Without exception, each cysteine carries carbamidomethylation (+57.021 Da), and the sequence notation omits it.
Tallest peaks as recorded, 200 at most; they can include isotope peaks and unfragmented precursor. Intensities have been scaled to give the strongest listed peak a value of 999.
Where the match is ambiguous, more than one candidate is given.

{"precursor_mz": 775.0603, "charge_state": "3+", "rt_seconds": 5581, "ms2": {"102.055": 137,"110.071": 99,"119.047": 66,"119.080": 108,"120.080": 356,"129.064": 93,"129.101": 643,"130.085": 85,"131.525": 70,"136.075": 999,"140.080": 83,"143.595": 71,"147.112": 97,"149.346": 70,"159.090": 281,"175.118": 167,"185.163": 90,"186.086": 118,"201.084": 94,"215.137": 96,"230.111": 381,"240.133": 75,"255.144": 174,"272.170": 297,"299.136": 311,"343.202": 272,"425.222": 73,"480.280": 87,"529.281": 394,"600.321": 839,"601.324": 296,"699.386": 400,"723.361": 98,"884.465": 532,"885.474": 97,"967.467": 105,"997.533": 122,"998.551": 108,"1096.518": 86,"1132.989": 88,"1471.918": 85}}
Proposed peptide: YYLEREIETELGQVAWAPR, probability 0.90
Modifications: none
Monoisotopic mass: 2322.1644 Da
Precursor error: -2.3 ppm
Matched intensity: 64%
Backbone bonds with an ion: 10 of 18
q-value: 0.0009
Protein: GTPase Der (der, Q9EWW8)
Residues: 331-349
Taxon: Streptomyces coelicolor
Order taken from the database: Y1-I7, T9-E10, G12-Q13
Peak labels: Imm-Y = 136.08; y5 = 600.32; y8 = 884.47; y6 = 699.39; y4 = 529.28; a2 = 299.14; y2 = 272.17; y5 isotope = 601.32; Imm-W = 159.09; y3 = 343.20; y2-NH3 = 255.14; y1 = 175.12; Imm-E = 102.06; y9 = 997.53; internal GQ = 186.09; b7 = 967.47; y8 isotope = 885.47; b8 = 1096.52

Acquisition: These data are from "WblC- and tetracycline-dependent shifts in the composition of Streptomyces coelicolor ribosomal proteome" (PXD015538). The material is from Streptomyces coelicolor A3(2). The sample: strain: A3(2); material: 70S ribosome fraction; genotype: wblC deletion mutant; treatment: tetracycline; dose: 0.25 µg/ml; time: 2 h. Enzyme: trypsin. Acquired on Q Exactive with HCD.